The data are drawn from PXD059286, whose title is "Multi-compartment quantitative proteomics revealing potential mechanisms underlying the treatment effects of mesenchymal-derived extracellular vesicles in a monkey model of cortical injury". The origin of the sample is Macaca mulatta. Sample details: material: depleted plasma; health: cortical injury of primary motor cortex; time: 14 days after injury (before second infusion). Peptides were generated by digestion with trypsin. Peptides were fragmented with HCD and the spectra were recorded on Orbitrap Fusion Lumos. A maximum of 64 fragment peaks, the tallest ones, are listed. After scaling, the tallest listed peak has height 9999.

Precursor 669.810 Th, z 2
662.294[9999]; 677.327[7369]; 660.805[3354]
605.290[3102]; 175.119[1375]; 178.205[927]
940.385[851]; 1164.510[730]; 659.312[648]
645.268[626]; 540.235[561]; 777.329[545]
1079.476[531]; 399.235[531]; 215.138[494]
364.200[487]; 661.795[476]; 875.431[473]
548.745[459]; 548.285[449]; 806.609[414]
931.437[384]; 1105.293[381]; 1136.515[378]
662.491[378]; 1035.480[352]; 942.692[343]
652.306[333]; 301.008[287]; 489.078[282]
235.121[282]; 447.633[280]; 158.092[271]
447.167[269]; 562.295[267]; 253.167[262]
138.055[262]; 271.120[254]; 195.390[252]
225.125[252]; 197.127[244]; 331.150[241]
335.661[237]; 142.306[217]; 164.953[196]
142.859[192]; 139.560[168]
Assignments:
175.119,y1
662.294,y5
777.329,y6
940.385,y7
548.745,y8++
605.290,y9++
399.235,b3
562.295,b4
677.327,b5
875.431,b7
1164.510,b9
158.092,y1-NH3
447.167,y3-NH3
645.268,y5-NH3
1079.476,y8-NH3
540.235,y8-NH3++
225.125,b2-H2O
659.312,b5-H2O
215.138,a2
660.805,precursor-H2O++
548.285,LRYD internal
Sequence: ELRYDPTC(+57.02)ER (0.99)
Modified residues: carbamidomethylation on C8
Formula: C55H87N17O20S
Share of listed intensity explained: 80%
Precursor neutral mass: 1337.605 Da
Stretches of unproven order: P6-T7, C8-E9